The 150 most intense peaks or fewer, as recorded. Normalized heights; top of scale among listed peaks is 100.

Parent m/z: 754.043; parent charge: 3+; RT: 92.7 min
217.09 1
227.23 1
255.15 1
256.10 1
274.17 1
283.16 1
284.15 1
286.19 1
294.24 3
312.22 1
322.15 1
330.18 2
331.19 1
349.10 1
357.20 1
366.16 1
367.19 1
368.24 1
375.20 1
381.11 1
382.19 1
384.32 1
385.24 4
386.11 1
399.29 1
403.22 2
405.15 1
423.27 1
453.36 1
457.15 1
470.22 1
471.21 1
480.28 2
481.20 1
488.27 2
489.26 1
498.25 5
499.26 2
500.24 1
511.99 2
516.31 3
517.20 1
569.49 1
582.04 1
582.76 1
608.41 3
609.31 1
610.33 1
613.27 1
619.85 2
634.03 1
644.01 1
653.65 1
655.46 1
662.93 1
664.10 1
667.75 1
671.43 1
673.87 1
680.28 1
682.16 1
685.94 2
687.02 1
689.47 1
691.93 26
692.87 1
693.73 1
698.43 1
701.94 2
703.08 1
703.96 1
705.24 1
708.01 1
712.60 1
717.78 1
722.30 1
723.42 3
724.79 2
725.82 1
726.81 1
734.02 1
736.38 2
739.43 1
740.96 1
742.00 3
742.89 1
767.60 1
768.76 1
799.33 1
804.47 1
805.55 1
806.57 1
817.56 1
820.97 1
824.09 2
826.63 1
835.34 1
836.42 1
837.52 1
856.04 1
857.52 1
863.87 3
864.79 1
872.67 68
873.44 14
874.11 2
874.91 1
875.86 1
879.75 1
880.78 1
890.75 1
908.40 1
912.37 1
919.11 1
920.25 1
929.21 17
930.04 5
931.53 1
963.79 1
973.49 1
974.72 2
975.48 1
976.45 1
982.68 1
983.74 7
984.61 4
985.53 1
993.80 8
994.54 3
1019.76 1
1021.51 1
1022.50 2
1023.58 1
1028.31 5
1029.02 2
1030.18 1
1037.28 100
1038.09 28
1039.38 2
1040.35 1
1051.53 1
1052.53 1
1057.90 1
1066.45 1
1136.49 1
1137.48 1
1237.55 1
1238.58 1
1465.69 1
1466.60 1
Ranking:
1) SVSELPIMHQDWLN[Deamidated]GKEFK at M+1 | 0.90
Modified residues: deamidation on N14 | Intensity explained: 63% | Bond coverage: 10 of 18 | Neutral mass: 2259.107 Da (M+1 peak)
Fragment annotation: 294.24 (y2); 608.41 (y5); 723.42 (y6); 824.09 (y13 2+); 872.67 (y14 2+); 929.21 (y15 2+); 993.80 (y16 2+); 1037.28 (y17 2+); 691.93 (y17 3+); 724.79 (y18 3+); 516.31 (b5); 994.54 (b9); 983.74 (b17 2+); 385.24 (b4-H2O); 488.27 (a5); 386.11 (b4-H2O 13C); 517.20 (b5 13C); 609.31 (y5 13C)

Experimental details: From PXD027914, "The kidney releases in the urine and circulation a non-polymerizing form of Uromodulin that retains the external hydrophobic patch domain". Sample species: Homo sapiens. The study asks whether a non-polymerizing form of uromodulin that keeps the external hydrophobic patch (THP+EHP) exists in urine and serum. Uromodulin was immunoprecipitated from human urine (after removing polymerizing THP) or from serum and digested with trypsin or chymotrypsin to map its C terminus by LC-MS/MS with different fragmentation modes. Sample conditions: method: Orbitrap Fusion Lumos, trypsin digest, CID. The enzyme used for digestion was trypsin. Fragmented by CID. Fragment tolerance: 0.5 m/z.